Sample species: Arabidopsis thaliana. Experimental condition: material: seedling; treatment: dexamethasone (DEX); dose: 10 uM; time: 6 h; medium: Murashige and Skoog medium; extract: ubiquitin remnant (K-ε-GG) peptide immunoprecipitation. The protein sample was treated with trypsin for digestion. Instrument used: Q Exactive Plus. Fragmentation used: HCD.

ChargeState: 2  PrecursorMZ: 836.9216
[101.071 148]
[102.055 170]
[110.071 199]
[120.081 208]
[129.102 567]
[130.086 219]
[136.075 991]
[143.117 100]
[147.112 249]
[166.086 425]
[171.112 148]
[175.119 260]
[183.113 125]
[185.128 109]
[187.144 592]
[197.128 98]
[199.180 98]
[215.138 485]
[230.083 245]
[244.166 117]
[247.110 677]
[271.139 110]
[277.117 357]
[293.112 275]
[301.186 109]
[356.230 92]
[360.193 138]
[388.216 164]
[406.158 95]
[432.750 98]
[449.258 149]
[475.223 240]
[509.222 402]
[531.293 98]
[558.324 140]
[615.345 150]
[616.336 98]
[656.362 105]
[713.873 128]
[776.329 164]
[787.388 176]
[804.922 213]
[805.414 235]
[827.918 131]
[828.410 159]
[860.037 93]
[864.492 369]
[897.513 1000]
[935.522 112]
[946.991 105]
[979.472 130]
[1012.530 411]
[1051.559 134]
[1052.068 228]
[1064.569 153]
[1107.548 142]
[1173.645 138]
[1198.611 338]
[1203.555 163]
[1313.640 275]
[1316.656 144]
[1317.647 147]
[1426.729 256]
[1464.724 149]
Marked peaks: y1-18 (129.102) | y1-17 (130.086) | y1 (147.112) | b2-64 (183.113) | y2 (244.166) | b2 (247.110) | y3 (301.186) | b3 (360.193) | y4 (388.216) | y8^2+ (449.258) | b4 (475.223) | y6 (558.324) | y12^2+ (713.873) | b6 (776.329) | y13^2+ (787.388) | prec-64^2+ (804.922) | prec-18^2+ (827.918) | prec-17^2+ (828.410) | y8 (897.513) | y9 (1012.530) | y10 (1198.611) | y11 (1313.640) | y12 (1426.729)
Putative peptide: VM(ox)LDWDPK(gg)GISGPK
Est. probability: 0.99
Mods: oxidation on M2 and a diglycine remnant of ubiquitin on K8
Elemental formula: C74H117N19O23S
Explained intensity: 42%
Bond coverage: 11 of 13
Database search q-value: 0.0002
Protein: Small ribosomal subunit protein uS3y (RPS3B, Q9M339)
Location: 188-201
Species: Arabidopsis thaliana
Precursor neutral mass: 1671.829 Da
Stretches of unproven order: P7-K8, G9-I10